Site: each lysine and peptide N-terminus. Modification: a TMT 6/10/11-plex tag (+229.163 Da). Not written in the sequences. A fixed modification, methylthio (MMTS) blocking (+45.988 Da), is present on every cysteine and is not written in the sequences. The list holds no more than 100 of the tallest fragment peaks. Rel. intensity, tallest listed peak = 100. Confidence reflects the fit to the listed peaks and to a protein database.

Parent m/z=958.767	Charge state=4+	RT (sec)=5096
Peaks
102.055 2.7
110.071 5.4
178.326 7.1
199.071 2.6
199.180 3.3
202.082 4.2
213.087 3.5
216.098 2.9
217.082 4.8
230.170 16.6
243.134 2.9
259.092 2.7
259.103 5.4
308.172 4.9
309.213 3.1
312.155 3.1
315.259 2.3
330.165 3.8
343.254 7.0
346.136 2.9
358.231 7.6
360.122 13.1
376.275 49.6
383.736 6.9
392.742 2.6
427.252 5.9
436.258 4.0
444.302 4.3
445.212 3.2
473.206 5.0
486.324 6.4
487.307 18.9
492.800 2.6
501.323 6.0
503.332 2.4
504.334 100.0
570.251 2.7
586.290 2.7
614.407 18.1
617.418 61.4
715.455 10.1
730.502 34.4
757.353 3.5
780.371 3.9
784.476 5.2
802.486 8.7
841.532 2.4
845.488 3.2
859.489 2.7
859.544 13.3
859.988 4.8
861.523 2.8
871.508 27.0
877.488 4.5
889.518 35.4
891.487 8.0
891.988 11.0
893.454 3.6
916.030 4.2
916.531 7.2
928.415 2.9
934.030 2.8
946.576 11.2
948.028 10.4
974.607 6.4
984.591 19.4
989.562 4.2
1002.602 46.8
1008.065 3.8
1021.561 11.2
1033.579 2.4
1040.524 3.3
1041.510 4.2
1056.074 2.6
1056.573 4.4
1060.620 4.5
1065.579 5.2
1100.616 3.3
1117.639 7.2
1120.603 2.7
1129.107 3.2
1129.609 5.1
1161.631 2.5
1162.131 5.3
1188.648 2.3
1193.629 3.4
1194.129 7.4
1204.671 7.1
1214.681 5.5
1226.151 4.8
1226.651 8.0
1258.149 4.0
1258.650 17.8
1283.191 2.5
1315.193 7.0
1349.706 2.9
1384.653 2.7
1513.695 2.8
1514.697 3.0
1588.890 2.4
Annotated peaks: 376.275 is y1+; 504.334 is y2+; 617.418 is y3+; 309.213 is y3++; 730.502 is y4+; 859.544 is y5+; 946.576 is y6+; 1060.620 is y7+; 1117.639 is y8+; 1204.671 is y9+; 343.254 is b1+; 444.302 is b2+; 501.323 is b3+; 614.407 is b4+; 715.455 is b5+; 802.486 is b6+; 889.518 is b7+; 1002.602 is b8+; 1214.681 is b10+; 891.487 is b15++; 948.028 is b16++; 1021.561 is b17++; 1129.107 is b19++; 1193.629 is b20++; 1258.149 is b21++; 486.324 is y2-H2O+; 487.307 is y2-NH3+; 841.532 is y5-H2O+; 1100.616 is y8-NH3+; 784.476 is b6-H2O+; 871.508 is b7-H2O+; 984.591 is b8-H2O+; 1056.074 is b18-H2O++; 1120.603 is b19-NH3++; 1349.706 is b23-NH3++; 315.259 is a1+; 861.523 is a7+; 974.607 is a8+; 199.071 is int. SE-H2O; 202.082 is int. NS; 213.087 is int. PD; 216.098 is int. SQ; 217.082 is int. SE; 243.134 is int. EL; 259.092 is int. EE; 259.103 is int. SGN; 308.172 is int. LGH; 312.155 is int. ELS-H2O; 330.165 is int. ELS; 346.136 is int. SGNS; 360.122 is int. PDM(ox); 473.206 is int. IPDM(ox); 586.290 is int. PDM(ox)IL; 102.055 is imm E; 110.071 is imm H; 230.170 is intact tag; 891.988 is b15++ 13C; 1056.573 is b18-H2O++ 13C; 1129.609 is b19++ 13C; 1194.129 is b20++ 13C
Best match: LTGLTSSIPDM(ox)ILGHLFSQEELSGNSELIQK (0.99)
Calculated monoisotopic mass: 3831.0382 Da
Intensity explained: 80%
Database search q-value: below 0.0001
Species: Mus musculus
Residues the ladder does not order: P9-D10, M11-H15, S18-Q19

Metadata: The biological material was derived from Mus musculus. Experimental condition: strain: C57BL/6J; material: quadriceps muscle; extract: TiO2 phosphopeptide enrichment (acetyl-lysine flow-through); sex: male; mixed groups: young, aged, aged + Corylin, pooled reference. Digestion of the proteins employed trypsin. Spectra from Orbitrap Fusion Lumos.